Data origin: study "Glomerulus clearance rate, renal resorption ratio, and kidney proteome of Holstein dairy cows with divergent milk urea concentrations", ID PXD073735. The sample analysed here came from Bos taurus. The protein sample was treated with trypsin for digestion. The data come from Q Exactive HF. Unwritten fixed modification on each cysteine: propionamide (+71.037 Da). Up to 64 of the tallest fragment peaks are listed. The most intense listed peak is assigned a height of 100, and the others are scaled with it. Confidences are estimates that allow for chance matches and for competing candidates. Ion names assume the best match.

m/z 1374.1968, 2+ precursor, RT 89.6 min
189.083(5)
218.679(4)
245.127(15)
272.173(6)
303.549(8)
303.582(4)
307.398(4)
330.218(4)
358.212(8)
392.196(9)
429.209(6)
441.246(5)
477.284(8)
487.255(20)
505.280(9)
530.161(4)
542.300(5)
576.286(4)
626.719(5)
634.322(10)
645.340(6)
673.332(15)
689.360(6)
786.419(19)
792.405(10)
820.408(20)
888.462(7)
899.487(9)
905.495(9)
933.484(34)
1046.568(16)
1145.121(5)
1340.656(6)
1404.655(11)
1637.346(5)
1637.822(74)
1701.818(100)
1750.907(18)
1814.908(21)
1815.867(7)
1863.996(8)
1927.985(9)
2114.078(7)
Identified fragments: 272.173 (y2 +PR), 1404.655 (y14), 1701.818 (y17 +PSL), 1814.908 (y18 +I), 1927.985 (y19 +I), 2114.078 (y20 +W), 245.127 (b2 +FP), 392.196 (b3 +F), 505.280 (b4 +I), 634.322 (b5 +E), 820.408 (b6 +W), 933.484 (b7 +I), 1046.568 (b8 +I), 1340.656 (y14-CH4SO), 1637.822 (y17-CH4SO), 1750.907 (y18-CH4SO), 1863.996 (y19-CH4SO), 477.284 (a4), 792.405 (a6), 905.495 (a7), 358.212 (int. PFI), 487.255 (int. PFIE), 542.300 (int. IEWI), 673.332 (int. PFIEW), 786.419 (int. PFIEWI)
Ranked matches: {"FPFIEWIIPSLGSGLEQANAM(ox)ASPR": "90%"}
Molecular formula: C126H191N31O36S | Intensity explained: 83% | Backbone bonds with an ion: 9 of 24 | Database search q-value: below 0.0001 | Precursor neutral mass: 2746.379 Da | Residues whose order the peaks leave open: F1-P2, P9-L11, G12-S23, P24-R25